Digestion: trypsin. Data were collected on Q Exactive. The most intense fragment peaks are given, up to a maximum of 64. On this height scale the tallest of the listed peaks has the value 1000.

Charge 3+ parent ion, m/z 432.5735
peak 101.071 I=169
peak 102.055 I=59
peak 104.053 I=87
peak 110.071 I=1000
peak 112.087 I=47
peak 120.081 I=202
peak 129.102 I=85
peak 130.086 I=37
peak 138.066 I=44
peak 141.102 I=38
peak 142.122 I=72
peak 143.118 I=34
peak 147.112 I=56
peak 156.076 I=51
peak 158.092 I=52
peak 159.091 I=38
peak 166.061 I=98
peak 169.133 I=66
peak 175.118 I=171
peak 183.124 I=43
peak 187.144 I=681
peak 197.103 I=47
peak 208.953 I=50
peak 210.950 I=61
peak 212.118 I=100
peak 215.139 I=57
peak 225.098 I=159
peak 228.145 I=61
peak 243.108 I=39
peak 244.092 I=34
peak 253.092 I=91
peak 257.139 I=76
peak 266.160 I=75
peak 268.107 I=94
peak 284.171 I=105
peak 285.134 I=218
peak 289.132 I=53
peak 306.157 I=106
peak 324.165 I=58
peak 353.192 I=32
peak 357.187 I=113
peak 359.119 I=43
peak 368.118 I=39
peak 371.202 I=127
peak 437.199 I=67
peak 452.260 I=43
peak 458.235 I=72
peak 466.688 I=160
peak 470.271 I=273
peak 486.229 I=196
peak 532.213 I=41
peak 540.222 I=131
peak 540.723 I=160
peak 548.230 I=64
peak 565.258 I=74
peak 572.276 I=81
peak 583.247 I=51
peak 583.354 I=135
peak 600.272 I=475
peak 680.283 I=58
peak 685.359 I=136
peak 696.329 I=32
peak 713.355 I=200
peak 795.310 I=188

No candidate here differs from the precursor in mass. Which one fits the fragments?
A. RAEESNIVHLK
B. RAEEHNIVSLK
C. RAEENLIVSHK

Choice C (RAEENLIVSHK). Compare the matched b and y ions: 5 for A, 5 for B and 10 for C.

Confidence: 0.99
Peaks accounted for:
147.112 y1 +K
284.171 y2 +H
371.202 y3 +S
470.271 y4 +V
583.354 y5 +I
228.145 b2 +RA
357.187 b3 +E
486.229 b4 +E
600.272 b5 +N
713.355 b6 +L
129.102 y1-H2O
130.086 y1-NH3
266.160 y2-H2O
353.192 y3-H2O
452.260 y4-H2O
583.247 b5-NH3
696.329 b6-NH3
458.235 a4
572.276 a5
685.359 a6
324.165 VSH internal
102.055 E immonium
110.071 H immonium
112.087 R-NH3 immonium
Probable co-eluting peptide: TIFHDDQMMR/3 at m/z 431.86, with y1 175.118, b2 215.139, y2 306.157, y3 437.199, y4 565.258, y5 680.283, y6 795.310